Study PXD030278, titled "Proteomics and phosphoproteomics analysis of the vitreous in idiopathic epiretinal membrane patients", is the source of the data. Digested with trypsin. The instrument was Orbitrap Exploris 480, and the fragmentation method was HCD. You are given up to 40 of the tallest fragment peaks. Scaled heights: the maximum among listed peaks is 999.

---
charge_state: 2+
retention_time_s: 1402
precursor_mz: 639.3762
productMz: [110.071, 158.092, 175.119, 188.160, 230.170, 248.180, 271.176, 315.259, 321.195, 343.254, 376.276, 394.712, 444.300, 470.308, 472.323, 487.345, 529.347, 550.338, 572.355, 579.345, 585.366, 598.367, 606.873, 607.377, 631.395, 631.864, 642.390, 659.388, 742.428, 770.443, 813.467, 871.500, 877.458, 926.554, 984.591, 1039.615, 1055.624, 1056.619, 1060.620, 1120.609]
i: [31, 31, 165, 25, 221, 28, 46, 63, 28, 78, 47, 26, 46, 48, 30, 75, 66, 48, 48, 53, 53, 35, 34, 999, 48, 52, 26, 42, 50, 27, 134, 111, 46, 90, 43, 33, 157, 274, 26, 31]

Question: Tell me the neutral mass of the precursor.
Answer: The neutral mass is 1276.738 Da, from (m/z − 1.00728) × 2.

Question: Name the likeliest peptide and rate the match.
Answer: (+229.16)-LTQSM(+15.99)AIIR (0.99)

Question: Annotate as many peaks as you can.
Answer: {"y1": 175.119, "y4": 472.323, "b1": 343.254, "b2": 444.300, "b3": 572.355, "b4": 659.388, "b6": 877.458, "y1-NH3": 158.092, "y2-NH3": 271.176, "y6-CH4SO": 642.390, "y7-CH4SO": 770.443, "y8-CH4SO": 871.500, "b5-CH4SO": 742.428, "b6-CH4SO": 813.467, "a1": 315.259, "a4": 631.395, "precursor-CH4SO²⁺": 607.377, "cleaved tag": 230.170}

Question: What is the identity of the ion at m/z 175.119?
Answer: The peak at m/z 175.119 belongs to y1, i.e. the last residue (R), charge 1+.